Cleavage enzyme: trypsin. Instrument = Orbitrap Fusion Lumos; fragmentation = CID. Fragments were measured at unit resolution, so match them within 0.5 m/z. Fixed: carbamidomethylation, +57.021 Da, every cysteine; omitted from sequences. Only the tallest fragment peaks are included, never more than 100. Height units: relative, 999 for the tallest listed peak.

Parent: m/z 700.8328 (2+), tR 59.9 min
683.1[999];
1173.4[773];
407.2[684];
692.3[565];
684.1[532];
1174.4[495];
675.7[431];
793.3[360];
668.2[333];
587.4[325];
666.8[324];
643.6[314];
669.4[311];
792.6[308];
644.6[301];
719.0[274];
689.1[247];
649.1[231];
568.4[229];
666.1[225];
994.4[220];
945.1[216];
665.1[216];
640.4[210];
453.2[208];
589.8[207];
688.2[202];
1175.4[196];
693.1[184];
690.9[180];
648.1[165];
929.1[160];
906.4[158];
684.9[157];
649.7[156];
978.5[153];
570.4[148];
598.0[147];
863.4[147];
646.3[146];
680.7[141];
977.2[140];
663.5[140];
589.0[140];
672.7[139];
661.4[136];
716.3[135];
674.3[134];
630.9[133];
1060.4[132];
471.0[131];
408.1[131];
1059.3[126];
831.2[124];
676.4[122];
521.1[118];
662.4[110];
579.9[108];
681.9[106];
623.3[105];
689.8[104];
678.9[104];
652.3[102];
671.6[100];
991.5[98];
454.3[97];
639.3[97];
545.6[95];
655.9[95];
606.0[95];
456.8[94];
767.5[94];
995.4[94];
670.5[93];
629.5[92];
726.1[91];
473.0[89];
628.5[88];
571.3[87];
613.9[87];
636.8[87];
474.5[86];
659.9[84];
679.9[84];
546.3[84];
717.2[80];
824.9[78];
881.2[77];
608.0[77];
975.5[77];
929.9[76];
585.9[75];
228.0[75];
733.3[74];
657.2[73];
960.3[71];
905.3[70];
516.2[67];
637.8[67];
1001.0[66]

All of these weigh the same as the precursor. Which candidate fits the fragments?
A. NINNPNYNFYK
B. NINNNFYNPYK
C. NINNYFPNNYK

B (NINNNFYNPYK).

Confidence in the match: near certain, 99%
Peak assignments:
407.2 → y3
521.1 → y4
831.2 → y6
1059.3 → y8
1173.4 → y9
587.4 → y9^2
643.6 → y10^2
228.0 → b2
570.4 → b5
994.4 → b8
863.4 → b7-NH3
408.1 → y3 isotope
995.4 → b8 isotope
1174.4 → y9 isotope